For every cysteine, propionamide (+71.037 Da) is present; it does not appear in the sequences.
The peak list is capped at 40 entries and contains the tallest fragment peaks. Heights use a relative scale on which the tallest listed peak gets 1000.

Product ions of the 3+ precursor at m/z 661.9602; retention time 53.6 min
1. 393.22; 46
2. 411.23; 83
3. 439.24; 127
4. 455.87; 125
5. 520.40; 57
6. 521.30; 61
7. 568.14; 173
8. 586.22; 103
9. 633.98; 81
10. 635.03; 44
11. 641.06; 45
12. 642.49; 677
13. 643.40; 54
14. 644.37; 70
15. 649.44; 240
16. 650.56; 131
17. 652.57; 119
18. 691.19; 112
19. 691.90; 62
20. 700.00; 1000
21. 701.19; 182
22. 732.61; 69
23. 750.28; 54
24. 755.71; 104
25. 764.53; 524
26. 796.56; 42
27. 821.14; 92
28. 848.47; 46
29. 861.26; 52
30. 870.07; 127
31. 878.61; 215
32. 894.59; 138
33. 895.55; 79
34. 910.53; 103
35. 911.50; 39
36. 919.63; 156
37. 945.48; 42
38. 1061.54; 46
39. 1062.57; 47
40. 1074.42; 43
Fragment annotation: 393.22 is y3 +M[Oxidation]VK, 521.30 is y4 +Q, 649.44 is y6 +GA, 910.53 is y8 +NM[Oxidation], 455.87 is y8^2, 520.40 is y9^2 +E, 642.49 is y11^2 +PF, 700.00 is y12^2 +D, 764.53 is y13^2 +E, 821.14 is y14^2 +L, 878.61 is y15^2 +D, 586.22 is b5, 945.48 is b8 +DPF, 1074.42 is b9 +E, 732.61 is b13^2, 919.63 is b16^2 +QM[Oxidation]V, 439.24 is b4-H2O, 568.14 is b5-H2O, 650.56 is y6 iso1, 911.50 is y8 iso1
Putative IDs:
1. EVDLEDPFENM[Oxidation]GAQM[Oxidation]VK	high, 99%
Neutral mass: 1982.859 Da
Order taken from the database: E1-V2, P7-F8, N10-M11, G12-A13, M15-V16

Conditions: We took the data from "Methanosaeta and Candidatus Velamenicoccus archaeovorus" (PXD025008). Digestion was done with trypsin. Instrument used: LTQ Orbitrap Velos. Fragmentation used: CID. Low-resolution MS/MS; allow 0.5 m/z on fragment masses.